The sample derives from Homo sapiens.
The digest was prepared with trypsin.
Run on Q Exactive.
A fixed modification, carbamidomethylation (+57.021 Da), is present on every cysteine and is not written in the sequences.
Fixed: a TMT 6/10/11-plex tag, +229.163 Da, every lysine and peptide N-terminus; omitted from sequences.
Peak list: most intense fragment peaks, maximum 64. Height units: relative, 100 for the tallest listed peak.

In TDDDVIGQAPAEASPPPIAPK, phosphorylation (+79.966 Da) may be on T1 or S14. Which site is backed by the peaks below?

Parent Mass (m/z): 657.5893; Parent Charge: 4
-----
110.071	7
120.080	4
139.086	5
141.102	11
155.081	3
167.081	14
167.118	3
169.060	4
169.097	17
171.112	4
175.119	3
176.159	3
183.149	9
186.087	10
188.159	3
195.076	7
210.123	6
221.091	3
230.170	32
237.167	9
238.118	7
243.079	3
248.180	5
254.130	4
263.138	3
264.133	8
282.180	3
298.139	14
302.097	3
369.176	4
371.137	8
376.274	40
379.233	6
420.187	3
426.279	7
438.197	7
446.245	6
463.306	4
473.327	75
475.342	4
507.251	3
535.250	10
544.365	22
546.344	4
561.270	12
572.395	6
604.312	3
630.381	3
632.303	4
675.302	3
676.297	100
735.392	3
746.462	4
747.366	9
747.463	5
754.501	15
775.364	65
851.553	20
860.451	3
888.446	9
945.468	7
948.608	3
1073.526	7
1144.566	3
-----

The modification is placed on S14, which gives TDDDVIGQAPAEAS(ph)PPPIAPK. S14, not T1, is consistent with b3 at 561.270, b4 at 676.297 and b5 at 775.364.

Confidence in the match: confident, 99%
Ion assignments: {"141.102": "int(AP-CO)", "169.097": "int(AP)", "171.112": "int(IG)", "186.087": "int(GQ)", "230.170": "intact tag", "237.167": "y2²⁺", "282.180": "int(PIA)", "298.139": "int(PAE)", "369.176": "int(APAE)", "376.274": "y1", "379.233": "int(PPIA)", "426.279": "y6²⁺", "446.245": "b2", "473.327": "y2", "544.365": "y3", "561.270": "b3", "676.297": "b4", "747.366": "a5", "754.501": "y5", "775.364": "b5", "851.553": "y6", "860.451": "a6", "888.446": "b6", "945.468": "b7", "948.608": "y7", "1073.526": "b8", "1144.566": "b9"}